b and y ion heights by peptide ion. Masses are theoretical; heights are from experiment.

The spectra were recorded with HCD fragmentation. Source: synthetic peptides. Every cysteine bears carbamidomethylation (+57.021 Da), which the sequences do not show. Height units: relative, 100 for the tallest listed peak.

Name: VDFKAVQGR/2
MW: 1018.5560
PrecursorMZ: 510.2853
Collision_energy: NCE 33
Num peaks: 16
175.119 9 y1
215.103 12 b2
232.140 4 y2
329.703 17 y6(2+)
360.199 11 y3
362.171 1 b3
403.238 41 y7(2+)
459.267 28 y4
460.751 19 y8(2+)
490.266 1 b4
530.305 100 y5
561.303 6 b5
658.399 27 y6
788.430 2 b7
805.468 16 y7
920.495 7 y8

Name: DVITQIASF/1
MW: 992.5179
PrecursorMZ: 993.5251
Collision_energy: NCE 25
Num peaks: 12
215.103 19 b2
253.118 4 y2
328.187 54 b3
429.234 35 b4
437.239 5 y4
557.293 75 b5
565.298 14 y5
666.346 13 y6
670.377 100 b6
741.414 51 b7
779.430 3 y7
828.446 25 b8

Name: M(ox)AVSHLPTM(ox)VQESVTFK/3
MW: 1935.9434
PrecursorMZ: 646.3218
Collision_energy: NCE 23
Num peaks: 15
219.080 20 b2
469.253 20 y8(2+)
500.733 100 b9(2+)
550.267 60 b10(2+)
614.297 60 b11(2+)
641.821 80 y11(2+)
655.323 40 b6
678.818 20 b12(2+)
710.372 80 y6
810.409 60 y14(2+)
838.430 80 y7
853.424 20 b8
859.943 100 y15(2+)
895.461 40 y16(2+)
937.499 60 y8

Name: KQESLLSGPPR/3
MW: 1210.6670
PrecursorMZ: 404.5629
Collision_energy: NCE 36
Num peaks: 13
175.119 20 y1
185.116 11 y3(2+)
213.627 2 y4(2+)
257.161 7 b2
272.172 24 y2
369.224 27 y3
386.203 6 b3
426.246 38 y4
473.235 12 b4
513.278 100 y5
586.320 27 b5
626.362 8 y6
699.404 2 b6

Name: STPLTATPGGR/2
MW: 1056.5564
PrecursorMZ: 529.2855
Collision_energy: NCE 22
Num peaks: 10
189.087 3 b2
386.215 4 y4
399.224 2 b4
435.246 100 y9(2+)
487.262 4 y5
500.271 2 b5
558.299 5 y6
659.347 9 y7
772.431 1 y8
869.484 5 y9

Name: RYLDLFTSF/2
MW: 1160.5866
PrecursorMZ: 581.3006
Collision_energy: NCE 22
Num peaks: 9
166.086 85 y1
253.118 88 y2
354.166 24 y3
455.245 15 b7(2+)
548.283 7 b4
661.367 20 b5
808.435 65 b6
909.483 100 b7
996.515 67 b8

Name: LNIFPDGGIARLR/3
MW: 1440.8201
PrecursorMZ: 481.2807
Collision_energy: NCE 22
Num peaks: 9
228.134 40 b2
341.218 12 b3
371.738 8 y7(2+)
429.251 1 y8(2+)
477.778 100 y9(2+)
488.287 2 b4
551.312 72 y10(2+)
607.854 71 y11(2+)
664.875 21 y12(2+)

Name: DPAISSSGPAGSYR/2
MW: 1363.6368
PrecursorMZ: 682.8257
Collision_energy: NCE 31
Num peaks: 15
175.119 5 y1
213.087 24 b2
284.124 98 b3
397.208 18 b4
482.236 3 y4
484.240 9 b5
553.273 3 y5
625.312 4 y13(2+)
650.326 12 y6
707.347 20 y7
794.379 18 y8
881.411 28 y9
968.443 100 y10
1081.527 21 y11
1152.564 8 y12

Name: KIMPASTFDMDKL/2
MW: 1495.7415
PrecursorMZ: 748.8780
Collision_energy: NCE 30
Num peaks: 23
132.102 5 y1
242.186 19 b2
260.197 27 y2
373.227 51 b3
375.224 8 y3
506.264 12 y4
541.317 5 b5
562.768 15 y10(2+)
619.283 19 b11(2+)
621.291 8 y5
628.289 20 y11(2+)
729.396 3 b7
768.360 8 y6
869.407 8 y7
876.465 3 b8
956.439 12 y8
991.492 15 b9
1027.476 12 y9
1122.532 8 b10
1124.529 100 y10
1237.559 24 b11
1255.570 39 y11
1368.654 10 y12

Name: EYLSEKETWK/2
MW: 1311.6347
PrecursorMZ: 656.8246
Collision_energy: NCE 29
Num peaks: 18
147.113 30 y1
293.113 71 b2
333.192 16 y2
406.197 10 b3
434.240 21 y3
454.230 22 y7(2+)
493.229 1 b4
510.772 48 y8(2+)
563.282 17 y4
592.303 29 y9(2+)
622.272 1 b5
691.377 27 y5
820.420 25 y6
879.409 5 b7
907.452 100 y7
980.457 7 b8
1020.536 60 y8
1166.536 5 b9

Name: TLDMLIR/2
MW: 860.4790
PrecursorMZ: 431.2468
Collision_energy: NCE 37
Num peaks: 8
175.119 46 y1
215.139 12 b2
288.203 10 y2
330.166 8 b3
401.287 13 y3
532.328 60 y4
647.354 100 y5
760.439 8 y6

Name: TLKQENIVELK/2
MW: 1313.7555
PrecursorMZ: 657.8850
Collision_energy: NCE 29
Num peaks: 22
147.113 18 y1
215.139 12 b2
260.197 29 y2
343.234 5 b3
389.239 12 y3
414.235 3 b7(2+)
471.293 10 b4
488.308 10 y4
528.290 1 b9(2+)
550.819 100 y9(2+)
600.335 4 b5
601.392 3 y5
607.361 11 y10(2+)
714.378 5 b6
715.435 12 y6
827.462 10 b7
844.477 28 y7
926.531 5 b8
972.536 54 y8
1055.573 11 b9
1100.631 37 y9
1168.657 3 b10

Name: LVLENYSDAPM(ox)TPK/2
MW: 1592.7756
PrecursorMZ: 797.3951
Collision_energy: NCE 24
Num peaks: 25
147.113 1 y1
213.160 100 b2
244.166 30 y2
326.244 34 b3
345.213 12 y3
455.286 23 b4
492.249 8 y4
569.329 12 b5
570.255 8 y10(2+)
589.301 70 y5
634.777 5 y11(2+)
660.339 33 y6
691.319 46 y12(2+)
732.393 13 b6
740.853 4 y13(2+)
775.365 26 y7
819.425 2 b7
862.398 75 y8
934.452 4 b8
1005.489 7 b9
1025.461 29 y9
1139.504 40 y10
1268.546 28 y11
1350.625 2 b12
1381.630 21 y12